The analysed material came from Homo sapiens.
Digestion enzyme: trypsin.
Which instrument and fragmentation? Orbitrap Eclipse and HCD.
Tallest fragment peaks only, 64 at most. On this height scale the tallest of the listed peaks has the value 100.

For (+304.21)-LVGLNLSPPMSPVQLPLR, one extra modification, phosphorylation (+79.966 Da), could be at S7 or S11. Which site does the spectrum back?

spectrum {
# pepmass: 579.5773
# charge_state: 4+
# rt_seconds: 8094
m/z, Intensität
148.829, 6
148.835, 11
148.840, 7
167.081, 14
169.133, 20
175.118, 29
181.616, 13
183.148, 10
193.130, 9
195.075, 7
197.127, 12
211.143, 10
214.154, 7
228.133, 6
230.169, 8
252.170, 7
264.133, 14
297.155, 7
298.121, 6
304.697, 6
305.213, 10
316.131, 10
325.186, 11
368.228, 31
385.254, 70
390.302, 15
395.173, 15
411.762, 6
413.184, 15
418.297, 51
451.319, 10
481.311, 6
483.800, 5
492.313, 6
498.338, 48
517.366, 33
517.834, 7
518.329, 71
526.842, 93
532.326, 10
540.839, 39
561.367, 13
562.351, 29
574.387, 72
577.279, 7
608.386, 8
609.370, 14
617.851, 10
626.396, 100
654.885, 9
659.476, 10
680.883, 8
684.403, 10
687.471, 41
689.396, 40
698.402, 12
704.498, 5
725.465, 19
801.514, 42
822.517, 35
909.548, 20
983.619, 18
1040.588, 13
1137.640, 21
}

With the modification at S7, the peptide reads (+304.21)-LVGLNLS(+79.97)PPMSPVQLPLR. Judged by y8 at 909.548, y9 at 1040.588 and y10 at 1137.640, the fit is to S7 and not to S11.

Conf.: confident, 99%
Labelled peaks: 175.118 y1 | 385.254 y3 | 193.130 y3++ | 498.338 y4 | 626.396 y5 | 725.465 y6 | 822.517 y7 | 411.762 y7++ | 909.548 y8 | 1040.588 y9 | 1137.640 y10 | 617.851 y11++ | 418.297 b1 | 517.366 b2 | 574.387 b3 | 687.471 b4 | 801.514 b5 | 368.228 y3-NH3 | 481.311 y4-NH3 | 609.370 y5-NH3 | 983.619 b7-H3PO4 | 390.302 a1 | 659.476 a4 | 169.133 internal-PV-CO | 183.148 internal-LP-CO | 197.127 internal-PV | 211.143 internal-LP | 228.133 internal-LN | 298.121 internal-PMS-H2O | 316.131 internal-PMS | 325.186 internal-PVQ | 413.184 internal-PPMS | 305.213 cleaved tag